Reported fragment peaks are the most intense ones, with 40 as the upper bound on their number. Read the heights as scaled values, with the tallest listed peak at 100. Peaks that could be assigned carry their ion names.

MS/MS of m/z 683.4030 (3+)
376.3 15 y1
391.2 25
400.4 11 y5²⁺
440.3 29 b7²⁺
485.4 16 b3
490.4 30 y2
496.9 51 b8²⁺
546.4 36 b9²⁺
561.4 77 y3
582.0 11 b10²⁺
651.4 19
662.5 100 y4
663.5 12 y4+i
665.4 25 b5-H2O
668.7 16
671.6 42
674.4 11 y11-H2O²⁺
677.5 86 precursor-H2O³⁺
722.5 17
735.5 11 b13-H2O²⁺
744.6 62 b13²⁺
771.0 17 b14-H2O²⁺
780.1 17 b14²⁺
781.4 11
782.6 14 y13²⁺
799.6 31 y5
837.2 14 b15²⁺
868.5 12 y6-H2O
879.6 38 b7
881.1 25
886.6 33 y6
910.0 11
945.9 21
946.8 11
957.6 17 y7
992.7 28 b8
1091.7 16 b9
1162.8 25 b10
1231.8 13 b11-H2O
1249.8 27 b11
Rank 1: [TMT6plex]-PASPTPVIVASHTANK[TMT6plex]
Confidence: very strong
Modified residues: a TMT 6/10/11-plex tag on the N-terminus and a TMT 6/10/11-plex tag on K16; Chemical formula: C86[13C]8H156N22[15N]2O26; Calculated mass: 2047.1832 Da; Precursor mass error: +2.0 ppm; Protein match: Coatomer subunit beta' (COPB2, P35606); Order not fixed by the main ion series: P1-S3, P4-V7

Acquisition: Organism: Homo sapiens. Sample details: run type: fraction series; strain: Jurkat; material: cells; health: T-cell acute lymphoblastic leukemia cell line; time: 4 hours; tmt channels: vehicle (DMSO) x3, ALV1 1 µM, ALV2 1 µM; fraction: 8. Peptides were produced with trypsin as the protease. The instrument in this experiment was Orbitrap Fusion Lumos; ions were fragmented by CID. Fragment masses are of low resolution, good to about 0.5 m/z.